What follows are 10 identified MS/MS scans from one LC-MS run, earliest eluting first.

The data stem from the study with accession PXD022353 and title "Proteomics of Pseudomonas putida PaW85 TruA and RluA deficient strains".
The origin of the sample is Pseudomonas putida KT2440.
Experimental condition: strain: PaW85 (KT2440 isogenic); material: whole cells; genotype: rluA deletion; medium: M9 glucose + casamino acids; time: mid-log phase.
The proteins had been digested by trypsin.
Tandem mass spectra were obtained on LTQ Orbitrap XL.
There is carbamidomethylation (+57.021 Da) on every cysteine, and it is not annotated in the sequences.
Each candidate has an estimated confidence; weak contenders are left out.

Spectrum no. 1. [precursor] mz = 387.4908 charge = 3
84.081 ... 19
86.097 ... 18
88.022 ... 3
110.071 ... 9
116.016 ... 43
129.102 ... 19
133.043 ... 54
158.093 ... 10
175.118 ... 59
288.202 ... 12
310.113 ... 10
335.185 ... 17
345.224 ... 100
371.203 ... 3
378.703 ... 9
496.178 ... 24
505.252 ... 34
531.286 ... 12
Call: DGHGECCGIR
Confidence in the match: near certain, 99%
Error: +0.6 ppm
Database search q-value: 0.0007
Order not shown by the fragments: D1-H3, G4-E5
Peak annotations:
84.081 ... 19 ?
86.097 ... 18 Imm-L/I
88.022 ... 3 ?
110.071 ... 9 Imm-H
116.016 ... 43 ?
129.102 ... 19 ?
133.043 ... 54 Imm-C(cam)
158.093 ... 10 y1-NH3
175.118 ... 59 y1
288.202 ... 12 y2
310.113 ... 10 b3
335.185 ... 17 ?
345.224 ... 100 y3
371.203 ... 3 ?
378.703 ... 9 ?
496.178 ... 24 b5
505.252 ... 34 y4
531.286 ... 12 ?

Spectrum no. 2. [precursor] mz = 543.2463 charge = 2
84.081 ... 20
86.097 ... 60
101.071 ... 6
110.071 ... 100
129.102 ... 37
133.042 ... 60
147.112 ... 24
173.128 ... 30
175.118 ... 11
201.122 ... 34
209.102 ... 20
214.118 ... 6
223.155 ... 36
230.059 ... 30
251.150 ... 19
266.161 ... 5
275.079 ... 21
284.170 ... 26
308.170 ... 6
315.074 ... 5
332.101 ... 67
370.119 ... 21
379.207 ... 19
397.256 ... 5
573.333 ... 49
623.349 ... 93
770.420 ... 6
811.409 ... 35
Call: CNGMPELHK
Confidence in the match: near certain, 99%
Error: -1.2 ppm
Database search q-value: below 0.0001
Order not shown by the fragments: C1-N2, P5-E6
Peak annotations:
84.081 ... 20 Imm-K-NH3
86.097 ... 60 Imm-L/I
101.071 ... 6 ?
110.071 ... 100 Imm-H
129.102 ... 37 y1-H2O
133.042 ... 60 a1
147.112 ... 24 y1
173.128 ... 30 ?
175.118 ... 11 ?
201.122 ... 34 ?
209.102 ... 20 ?
214.118 ... 6 ?
223.155 ... 36 int LH-CO
230.059 ... 30 ?
251.150 ... 19 int LH
266.161 ... 5 y2-H2O
275.079 ... 21 b2
284.170 ... 26 y2
308.170 ... 6 ?
315.074 ... 5 b3-NH3
332.101 ... 67 b3
370.119 ... 21 ?
379.207 ... 19 ?
397.256 ... 5 y3
573.333 ... 49 ?
623.349 ... 93 y5
770.420 ... 6 ?
811.409 ... 35 y7

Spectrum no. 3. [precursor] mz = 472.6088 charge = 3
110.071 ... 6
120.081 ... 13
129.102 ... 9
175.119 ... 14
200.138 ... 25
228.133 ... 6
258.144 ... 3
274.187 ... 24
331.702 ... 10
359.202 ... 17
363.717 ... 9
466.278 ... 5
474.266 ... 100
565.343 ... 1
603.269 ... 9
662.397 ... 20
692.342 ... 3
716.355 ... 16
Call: HKLEVFPVYKR
Confidence in the match: very likely, 90%
Error: -2.8 ppm
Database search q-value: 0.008
Order not shown by the fragments: H1-F6, Y9-K10
Peak annotations:
110.071 ... 6 Imm-H
120.081 ... 13 Imm-F
129.102 ... 9 ?
175.119 ... 14 y1
200.138 ... 25 ?
228.133 ... 6 ?
258.144 ... 3 ?
274.187 ... 24 ?
331.702 ... 10 y5++
359.202 ... 17 ?
363.717 ... 9 ?
466.278 ... 5 y3
474.266 ... 100 ?
565.343 ... 1 y4
603.269 ... 9 ?
662.397 ... 20 y5
692.342 ... 3 ?
716.355 ... 16 ?

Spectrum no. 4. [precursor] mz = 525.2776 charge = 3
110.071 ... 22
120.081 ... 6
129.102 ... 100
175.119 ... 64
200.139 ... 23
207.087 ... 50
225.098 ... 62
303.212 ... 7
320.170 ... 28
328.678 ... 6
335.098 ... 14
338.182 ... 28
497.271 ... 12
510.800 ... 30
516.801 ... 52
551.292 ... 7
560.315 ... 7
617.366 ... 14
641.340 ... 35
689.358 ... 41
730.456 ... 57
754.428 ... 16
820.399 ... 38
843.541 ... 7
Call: KLCAPALMEQEKR
Confidence in the match: near certain, 99%
Error: -0.4 ppm
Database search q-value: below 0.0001
Order not shown by the fragments: K1-A4, P5-A6, Q10-E11
Peak annotations:
110.071 ... 22 ?
120.081 ... 6 ?
129.102 ... 100 ?
175.119 ... 64 y1
200.139 ... 23 ?
207.087 ... 50 ?
225.098 ... 62 ?
303.212 ... 7 y2
320.170 ... 28 ?
328.678 ... 6 ?
335.098 ... 14 ?
338.182 ... 28 ?
497.271 ... 12 ?
510.800 ... 30 ?
516.801 ... 52 ?
551.292 ... 7 y9++
560.315 ... 7 y4
617.366 ... 14 ?
641.340 ... 35 b6
689.358 ... 41 y5
730.456 ... 57 ?
754.428 ... 16 b7
820.399 ... 38 y6
843.541 ... 7 ?

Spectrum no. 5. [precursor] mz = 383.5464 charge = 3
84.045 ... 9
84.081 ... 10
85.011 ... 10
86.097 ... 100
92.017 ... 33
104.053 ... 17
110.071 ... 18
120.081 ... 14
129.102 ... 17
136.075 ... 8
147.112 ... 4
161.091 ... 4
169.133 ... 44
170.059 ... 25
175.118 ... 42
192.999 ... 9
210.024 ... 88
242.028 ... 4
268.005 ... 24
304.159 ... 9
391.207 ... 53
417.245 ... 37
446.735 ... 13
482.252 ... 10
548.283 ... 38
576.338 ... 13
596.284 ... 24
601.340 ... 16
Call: ARYPLMIER
Confidence in the match: near certain, 99%
Error: +0.1 ppm
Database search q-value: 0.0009
Order not shown by the fragments: A1-Y3, P4-L5
Peak annotations:
84.045 ... 9 Imm-E-H2O
84.081 ... 10 ?
85.011 ... 10 ?
86.097 ... 100 Imm-L/I
92.017 ... 33 ?
104.053 ... 17 Imm-M
110.071 ... 18 ?
120.081 ... 14 ?
129.102 ... 17 ?
136.075 ... 8 Imm-Y
147.112 ... 4 ?
161.091 ... 4 ?
169.133 ... 44 ?
170.059 ... 25 ?
175.118 ... 42 y1
192.999 ... 9 ?
210.024 ... 88 ?
242.028 ... 4 ?
268.005 ... 24 ?
304.159 ... 9 y2
391.207 ... 53 b3
417.245 ... 37 y3
446.735 ... 13 ?
482.252 ... 10 ?
548.283 ... 38 y4
576.338 ... 13 ?
596.284 ... 24 ?
601.340 ... 16 b5

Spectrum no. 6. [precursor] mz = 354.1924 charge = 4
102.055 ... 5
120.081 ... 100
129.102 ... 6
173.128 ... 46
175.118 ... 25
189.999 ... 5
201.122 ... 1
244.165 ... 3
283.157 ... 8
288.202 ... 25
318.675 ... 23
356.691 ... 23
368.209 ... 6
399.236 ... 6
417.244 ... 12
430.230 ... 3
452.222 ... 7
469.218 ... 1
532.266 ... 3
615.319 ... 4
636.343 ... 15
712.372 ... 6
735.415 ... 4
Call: KGEHLAVFDELR
Confidence in the match: near certain, 99%
Error: -0.5 ppm
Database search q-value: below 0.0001
Order not shown by the fragments: K1-H4
Peak annotations:
102.055 ... 5 Imm-E
120.081 ... 100 Imm-F
129.102 ... 6 ?
173.128 ... 46 ?
175.118 ... 25 y1
189.999 ... 5 ?
201.122 ... 1 ?
244.165 ... 3 ?
283.157 ... 8 b5++
288.202 ... 25 y2
318.675 ... 23 b6++
356.691 ... 23 ?
368.209 ... 6 b7++
399.236 ... 6 y3-H2O
417.244 ... 12 y3
430.230 ... 3 ?
452.222 ... 7 b4
469.218 ... 1 ?
532.266 ... 3 y4
615.319 ... 4 ?
636.343 ... 15 b6
712.372 ... 6 ?
735.415 ... 4 b7

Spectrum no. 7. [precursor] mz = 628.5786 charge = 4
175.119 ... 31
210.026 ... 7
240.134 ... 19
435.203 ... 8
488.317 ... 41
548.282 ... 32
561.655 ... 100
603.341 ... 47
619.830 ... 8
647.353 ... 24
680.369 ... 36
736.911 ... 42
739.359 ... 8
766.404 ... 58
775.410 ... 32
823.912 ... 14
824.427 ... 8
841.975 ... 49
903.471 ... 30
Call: VVGDVIGKYHPHGDTAVYDTIVR
Confidence in the match: very likely, 90%
Error: -2.6 ppm
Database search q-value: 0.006
Order not shown by the fragments: V1-G13, D14-A16, T20-V22
Peak annotations:
175.119 ... 31 y1
210.026 ... 7 ?
240.134 ... 19 ?
435.203 ... 8 ?
488.317 ... 41 y4
548.282 ... 32 ?
561.655 ... 100 ?
603.341 ... 47 y5
619.830 ... 8 ?
647.353 ... 24 ?
680.369 ... 36 b13++
736.911 ... 42 ?
739.359 ... 8 ?
766.404 ... 58 y6
775.410 ... 32 ?
823.912 ... 14 b16++
824.427 ... 8 ?
841.975 ... 49 ?
903.471 ... 30 ?

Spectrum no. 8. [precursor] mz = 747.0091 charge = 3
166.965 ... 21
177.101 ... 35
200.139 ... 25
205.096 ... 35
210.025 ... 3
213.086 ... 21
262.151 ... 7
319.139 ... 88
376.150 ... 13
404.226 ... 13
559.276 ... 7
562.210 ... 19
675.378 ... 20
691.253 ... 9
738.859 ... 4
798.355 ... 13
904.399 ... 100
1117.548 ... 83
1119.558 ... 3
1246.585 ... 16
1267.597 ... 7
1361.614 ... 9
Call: GFNIPDYADEPATAEEKESR
Confidence in the match: very likely, 90%
Error: -1.0 ppm
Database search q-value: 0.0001
Order not shown by the fragments: G1-F2, P5-D6, Y7-A8, P11-E18, S19-R20
Peak annotations:
166.965 ... 21 ?
177.101 ... 35 a2
200.139 ... 25 ?
205.096 ... 35 b2
210.025 ... 3 ?
213.086 ... 21 int PD
262.151 ... 7 y2
319.139 ... 88 b3
376.150 ... 13 int PDY
404.226 ... 13 ?
559.276 ... 7 y10++
562.210 ... 19 int PDYAD
675.378 ... 20 ?
691.253 ... 9 int PDYADE
738.859 ... 4 ?
798.355 ... 13 y14++
904.399 ... 100 y16++
1117.548 ... 83 y10
1119.558 ... 3 ?
1246.585 ... 16 y11
1267.597 ... 7 ?
1361.614 ... 9 y12

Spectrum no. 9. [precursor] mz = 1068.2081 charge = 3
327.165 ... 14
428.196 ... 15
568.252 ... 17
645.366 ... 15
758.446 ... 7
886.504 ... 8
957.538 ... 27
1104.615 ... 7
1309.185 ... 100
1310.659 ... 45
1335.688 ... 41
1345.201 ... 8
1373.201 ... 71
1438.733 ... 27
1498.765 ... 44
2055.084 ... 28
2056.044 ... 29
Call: GTPAMGAPNLTHPQAFIYGSSFAQLQQTIR
Confidence in the match: very likely, 90%
Error: -0.2 ppm
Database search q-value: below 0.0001
Order not shown by the fragments: G1-A4, G6-A7, P8-H12, P13-I17, G19-S21, Q26-R30
Peak annotations:
327.165 ... 14 b4
428.196 ... 15 int PAMGA
568.252 ... 17 b7-H2O
645.366 ... 15 y5
758.446 ... 7 y6
886.504 ... 8 y7
957.538 ... 27 y8
1104.615 ... 7 y9
1309.185 ... 100 y23++
1310.659 ... 45 ?
1335.688 ... 41 y12
1345.201 ... 8 ?
1373.201 ... 71 y25++
1438.733 ... 27 y26++
1498.765 ... 44 y13
2055.084 ... 28 y18
2056.044 ... 29 ?

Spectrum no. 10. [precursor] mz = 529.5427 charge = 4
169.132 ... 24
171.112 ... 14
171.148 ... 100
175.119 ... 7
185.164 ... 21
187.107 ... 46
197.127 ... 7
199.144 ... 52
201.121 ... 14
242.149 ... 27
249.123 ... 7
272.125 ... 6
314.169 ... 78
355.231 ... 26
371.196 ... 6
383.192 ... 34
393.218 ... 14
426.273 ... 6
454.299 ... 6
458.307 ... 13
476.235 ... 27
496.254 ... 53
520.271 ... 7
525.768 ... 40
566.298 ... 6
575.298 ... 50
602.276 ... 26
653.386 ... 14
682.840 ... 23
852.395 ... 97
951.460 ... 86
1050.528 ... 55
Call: VAALVAAGVDVVVVDTAHGHSK
Confidence in the match: very likely, 90%
Error: -3.2 ppm
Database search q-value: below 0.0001
Order not shown by the fragments: V1-A2, A6-G8, V9-V11, D15-K22
Peak annotations:
169.132 ... 24 ?
171.112 ... 14 b2
171.148 ... 100 int VV-CO
175.119 ... 7 ?
185.164 ... 21 ?
187.107 ... 46 ?
197.127 ... 7 ?
199.144 ... 52 int VV
201.121 ... 14 ?
242.149 ... 27 b3
249.123 ... 7 ?
272.125 ... 6 int GVD
314.169 ... 78 int VDV
355.231 ... 26 b4
371.196 ... 6 ?
383.192 ... 34 ?
393.218 ... 14 ?
426.273 ... 6 ?
454.299 ... 6 b5
458.307 ... 13 ?
476.235 ... 27 y9++
496.254 ... 53 ?
520.271 ... 7 ?
525.768 ... 40 y10++
566.298 ... 6 y11-H2O++
575.298 ... 50 y11++
602.276 ... 26 ?
653.386 ... 14 b8
682.840 ... 23 ?
852.395 ... 97 y8
951.460 ... 86 y9
1050.528 ... 55 y10